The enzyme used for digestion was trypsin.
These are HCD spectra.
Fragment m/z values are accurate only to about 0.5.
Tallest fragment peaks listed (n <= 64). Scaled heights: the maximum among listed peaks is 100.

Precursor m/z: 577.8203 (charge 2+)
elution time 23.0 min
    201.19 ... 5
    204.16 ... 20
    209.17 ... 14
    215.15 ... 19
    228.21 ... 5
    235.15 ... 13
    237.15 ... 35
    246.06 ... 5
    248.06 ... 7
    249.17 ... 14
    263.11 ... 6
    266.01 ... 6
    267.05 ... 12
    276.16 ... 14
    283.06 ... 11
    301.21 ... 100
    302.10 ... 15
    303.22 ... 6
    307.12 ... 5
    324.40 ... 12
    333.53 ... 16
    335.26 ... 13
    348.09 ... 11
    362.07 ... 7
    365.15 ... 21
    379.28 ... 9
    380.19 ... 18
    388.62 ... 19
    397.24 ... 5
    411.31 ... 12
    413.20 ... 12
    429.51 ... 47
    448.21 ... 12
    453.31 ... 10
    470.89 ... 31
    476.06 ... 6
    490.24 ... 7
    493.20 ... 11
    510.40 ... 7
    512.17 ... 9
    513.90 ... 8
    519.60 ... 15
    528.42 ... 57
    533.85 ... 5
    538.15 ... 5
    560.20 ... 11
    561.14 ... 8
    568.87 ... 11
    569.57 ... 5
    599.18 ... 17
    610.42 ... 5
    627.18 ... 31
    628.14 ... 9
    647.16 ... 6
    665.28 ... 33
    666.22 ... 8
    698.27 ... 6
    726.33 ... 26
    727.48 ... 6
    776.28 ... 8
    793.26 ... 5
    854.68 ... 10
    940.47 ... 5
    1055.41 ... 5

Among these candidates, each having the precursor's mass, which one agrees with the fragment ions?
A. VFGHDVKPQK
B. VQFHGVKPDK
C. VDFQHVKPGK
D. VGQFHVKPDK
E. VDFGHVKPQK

Select C (VDFQHVKPGK). Counting the matched b and y ions gives 3 for A, 5 for B, 18 for C, 4 for D and 9 for E.

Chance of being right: 0.99
Assignments: 204.16 is y2 | 215.15 is b2 | 301.21 is y3 | 362.07 is b3 | 397.24 is y7^2 | 411.31 is y4-H2O | 470.89 is y8^2 | 490.24 is b4 | 510.40 is y5-H2O | 528.42 is y5 | 568.87 is precursor-H2O^2 | 610.42 is b5-NH3 | 627.18 is b5 | 628.14 is b5 13C | 665.28 is y6 | 666.22 is y6 13C | 726.33 is b6 | 727.48 is b6 13C | 940.47 is y8